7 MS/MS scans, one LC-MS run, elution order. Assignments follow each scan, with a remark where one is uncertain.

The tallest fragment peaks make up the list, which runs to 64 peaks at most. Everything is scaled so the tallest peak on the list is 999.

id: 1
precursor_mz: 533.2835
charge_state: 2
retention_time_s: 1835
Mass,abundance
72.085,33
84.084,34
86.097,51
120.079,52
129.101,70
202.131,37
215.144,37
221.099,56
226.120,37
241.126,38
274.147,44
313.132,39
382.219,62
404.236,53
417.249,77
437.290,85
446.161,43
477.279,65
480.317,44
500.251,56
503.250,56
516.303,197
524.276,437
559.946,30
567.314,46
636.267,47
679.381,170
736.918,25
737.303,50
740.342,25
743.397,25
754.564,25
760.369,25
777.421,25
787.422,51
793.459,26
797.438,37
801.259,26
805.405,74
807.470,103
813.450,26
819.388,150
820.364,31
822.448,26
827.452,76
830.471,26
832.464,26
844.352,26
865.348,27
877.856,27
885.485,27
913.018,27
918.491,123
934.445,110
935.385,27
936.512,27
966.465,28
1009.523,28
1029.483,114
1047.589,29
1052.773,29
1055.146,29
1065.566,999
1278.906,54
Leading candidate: EEKYVREL (0.99)
Calculated monoisotopic mass: 1064.5502 Da
Precursor error: +2.1 ppm
Matched intensity: 28%
Bonds covered: 6 of 7
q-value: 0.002
Assigned peaks: 86.097: L/I immonium, 404.236: y6++, 417.249: y3, 524.276: precursor-H2O++, 679.381: y5, 777.421: a6, 787.422: b6-H2O, 805.405: b6, 807.470: y6, 918.491: y7-H2O, 934.445: b7, 936.512: y7

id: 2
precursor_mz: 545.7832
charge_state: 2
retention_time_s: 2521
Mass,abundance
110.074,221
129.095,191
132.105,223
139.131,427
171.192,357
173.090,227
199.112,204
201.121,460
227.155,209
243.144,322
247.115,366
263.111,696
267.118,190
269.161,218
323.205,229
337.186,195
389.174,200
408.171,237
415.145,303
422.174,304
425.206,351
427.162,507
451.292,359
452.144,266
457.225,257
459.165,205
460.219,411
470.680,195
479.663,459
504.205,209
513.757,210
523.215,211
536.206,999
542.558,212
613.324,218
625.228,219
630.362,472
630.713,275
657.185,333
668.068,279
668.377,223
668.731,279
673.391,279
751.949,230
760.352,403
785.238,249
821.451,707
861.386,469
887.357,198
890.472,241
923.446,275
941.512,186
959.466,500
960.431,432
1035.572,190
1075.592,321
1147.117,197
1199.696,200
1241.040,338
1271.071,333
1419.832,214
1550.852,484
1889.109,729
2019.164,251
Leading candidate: AEM[+15.9949]LRDLNL (0.60)
Assigned peaks: 173.090: a2, 457.225: y4-NH3, 613.324: y5-NH3, 630.362: y5, 890.472: y7, 959.466: b8

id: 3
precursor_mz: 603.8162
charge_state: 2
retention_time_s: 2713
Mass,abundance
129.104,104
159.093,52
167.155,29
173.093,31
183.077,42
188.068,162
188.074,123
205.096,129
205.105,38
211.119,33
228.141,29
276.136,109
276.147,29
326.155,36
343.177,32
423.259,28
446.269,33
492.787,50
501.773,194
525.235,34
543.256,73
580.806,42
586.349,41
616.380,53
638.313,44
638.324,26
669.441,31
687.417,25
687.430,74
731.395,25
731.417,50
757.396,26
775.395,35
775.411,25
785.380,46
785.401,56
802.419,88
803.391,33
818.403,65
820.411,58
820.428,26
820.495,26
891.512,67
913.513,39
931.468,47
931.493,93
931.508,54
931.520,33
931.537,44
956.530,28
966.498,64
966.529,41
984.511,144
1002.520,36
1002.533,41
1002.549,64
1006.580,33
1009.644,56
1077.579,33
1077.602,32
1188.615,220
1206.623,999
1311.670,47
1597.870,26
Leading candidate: EADARIFKAW (0.99)
Calculated monoisotopic mass: 1205.6193 Da
Precursor error: -1.2 ppm
Matched intensity: 50%
Bonds covered: 7 of 9
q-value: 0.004
Assigned peaks: 159.093: W immonium, 173.093: a2, 183.077: b2-H2O, 205.096: y1, 276.136: y2, 446.269: y7++, 501.773: b9++, 525.235: b5-H2O, 543.256: b5, 638.324: b6-H2O, 775.411: a7, 785.401: b7-H2O, 803.391: b7, 820.495: y6, 891.512: y7, 931.493: b8, 984.511: b9-H2O, 1002.533: b9, 1077.579: y9, 1206.623: precursor

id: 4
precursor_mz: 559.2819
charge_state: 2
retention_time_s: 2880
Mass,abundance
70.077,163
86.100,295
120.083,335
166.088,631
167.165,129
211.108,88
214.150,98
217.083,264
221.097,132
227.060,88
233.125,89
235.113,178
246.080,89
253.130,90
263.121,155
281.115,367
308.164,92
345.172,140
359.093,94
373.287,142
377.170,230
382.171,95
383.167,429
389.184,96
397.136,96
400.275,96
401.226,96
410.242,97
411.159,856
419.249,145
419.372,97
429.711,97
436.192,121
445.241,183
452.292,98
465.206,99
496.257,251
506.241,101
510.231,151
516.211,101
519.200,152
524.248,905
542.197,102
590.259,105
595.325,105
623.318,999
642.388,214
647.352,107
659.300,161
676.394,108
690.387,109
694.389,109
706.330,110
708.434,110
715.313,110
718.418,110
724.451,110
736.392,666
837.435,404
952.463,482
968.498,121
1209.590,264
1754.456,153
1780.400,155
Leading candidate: SEGHIVLTDF (0.99)
Calculated monoisotopic mass: 1116.5451 Da
Precursor error: +3.7 ppm
Matched intensity: 50%
Bonds covered: 7 of 9
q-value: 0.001
Assigned peaks: 120.083: F immonium, 166.088: y1, 217.083: b2, 281.115: y2, 383.167: a4, 411.159: b4, 506.241: b5-H2O, 524.248: b5, 595.325: a6, 623.318: b6, 736.392: b7, 837.435: b8, 952.463: b9

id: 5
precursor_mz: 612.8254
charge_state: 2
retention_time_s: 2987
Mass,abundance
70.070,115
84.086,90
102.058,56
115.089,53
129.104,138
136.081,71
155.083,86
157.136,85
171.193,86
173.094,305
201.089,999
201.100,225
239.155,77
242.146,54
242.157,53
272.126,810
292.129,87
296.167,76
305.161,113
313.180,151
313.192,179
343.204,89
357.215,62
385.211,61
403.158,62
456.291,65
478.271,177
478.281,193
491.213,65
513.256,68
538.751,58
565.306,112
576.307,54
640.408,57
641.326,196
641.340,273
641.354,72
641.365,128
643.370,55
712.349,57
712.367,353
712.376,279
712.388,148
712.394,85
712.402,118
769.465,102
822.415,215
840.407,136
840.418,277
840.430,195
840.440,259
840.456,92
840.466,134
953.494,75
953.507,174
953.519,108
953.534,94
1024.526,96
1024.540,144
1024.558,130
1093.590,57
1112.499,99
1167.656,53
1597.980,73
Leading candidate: AEALQAYGVRF (0.99)
Calculated monoisotopic mass: 1223.6299 Da
Precursor error: +5.2 ppm
Matched intensity: 40%
Bonds covered: 6 of 10
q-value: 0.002
Assigned peaks: 173.094: a2, 201.089: b2, 272.126: b3, 292.129: internal-AYG, 305.161: y2-NH3, 357.215: a4, 385.211: b4, 478.281: y4, 641.340: y5, 712.376: y6, 840.440: y7, 953.519: y8, 1024.558: y9

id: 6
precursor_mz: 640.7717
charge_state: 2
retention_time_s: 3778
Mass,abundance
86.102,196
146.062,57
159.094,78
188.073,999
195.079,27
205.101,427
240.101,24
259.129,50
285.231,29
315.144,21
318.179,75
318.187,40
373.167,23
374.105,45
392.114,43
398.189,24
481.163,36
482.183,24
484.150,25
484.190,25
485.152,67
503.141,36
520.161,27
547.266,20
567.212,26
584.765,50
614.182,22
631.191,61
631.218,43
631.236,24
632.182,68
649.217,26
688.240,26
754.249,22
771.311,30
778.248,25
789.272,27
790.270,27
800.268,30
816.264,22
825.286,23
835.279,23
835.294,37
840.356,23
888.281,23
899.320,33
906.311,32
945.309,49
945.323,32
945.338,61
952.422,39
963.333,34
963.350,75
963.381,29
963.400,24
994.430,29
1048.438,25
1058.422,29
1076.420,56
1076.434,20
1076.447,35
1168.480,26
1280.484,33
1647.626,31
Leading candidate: QEEDM[+15.9949]WAGLW (0.90)
Calculated monoisotopic mass: 1279.5179 Da
Precursor error: +8.5 ppm
Matched intensity: 30%
Bonds covered: 4 of 9
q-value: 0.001
Assigned peaks: 159.094: W immonium, 205.101: y1, 240.101: b2-H2O, 315.144: internal-WAG, 318.179: y2, 392.114: internal-EDM[+15.9949], 485.152: b4-NH3, 631.191: b5-H2O, 632.182: b5-NH3, 649.217: b5, 835.294: b6, 945.338: b8-H2O, 963.350: b8, 1048.438: a9, 1058.422: b9-H2O, 1076.434: b9

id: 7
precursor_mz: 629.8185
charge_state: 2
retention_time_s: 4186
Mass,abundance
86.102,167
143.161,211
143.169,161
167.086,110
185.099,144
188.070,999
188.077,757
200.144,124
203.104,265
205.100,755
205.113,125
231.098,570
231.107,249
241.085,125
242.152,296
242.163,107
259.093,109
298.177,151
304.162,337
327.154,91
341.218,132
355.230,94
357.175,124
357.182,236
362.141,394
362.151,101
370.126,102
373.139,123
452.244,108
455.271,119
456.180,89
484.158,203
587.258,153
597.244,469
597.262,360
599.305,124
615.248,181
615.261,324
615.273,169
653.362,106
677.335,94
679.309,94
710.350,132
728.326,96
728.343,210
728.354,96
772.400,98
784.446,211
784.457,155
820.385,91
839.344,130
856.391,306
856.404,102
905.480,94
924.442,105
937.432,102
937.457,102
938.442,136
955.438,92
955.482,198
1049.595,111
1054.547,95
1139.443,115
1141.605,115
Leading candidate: EEENLLQVVW (0.99)
Calculated monoisotopic mass: 1257.6241 Da
Precursor error: -1.3 ppm
Matched intensity: 32%
Bonds covered: 6 of 9
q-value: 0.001
Assigned peaks: 205.100: y1, 231.098: a2, 241.085: b2-H2O, 259.093: b2, 304.162: y2, 341.218: internal-NLL, 357.175: internal-ENL, 370.126: b3-H2O, 484.158: b4-H2O, 597.244: b5-H2O, 615.261: b5, 728.343: b6, 856.404: b7, 937.457: b8-H2O, 938.442: b8-NH3, 955.482: b8, 1054.547: b9

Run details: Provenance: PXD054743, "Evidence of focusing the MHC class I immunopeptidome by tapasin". Derived from Homo sapiens. Experimental condition: strain: LCL 721.220; material: B-lymphoblast cell line; genotype: HLA-B*44:05 with tapasin; extract: MHC class I immunoaffinity purified peptides, acid eluted; fraction: 2. Digestion enzyme: none used. What were the spectra measured on? TripleTOF 5600.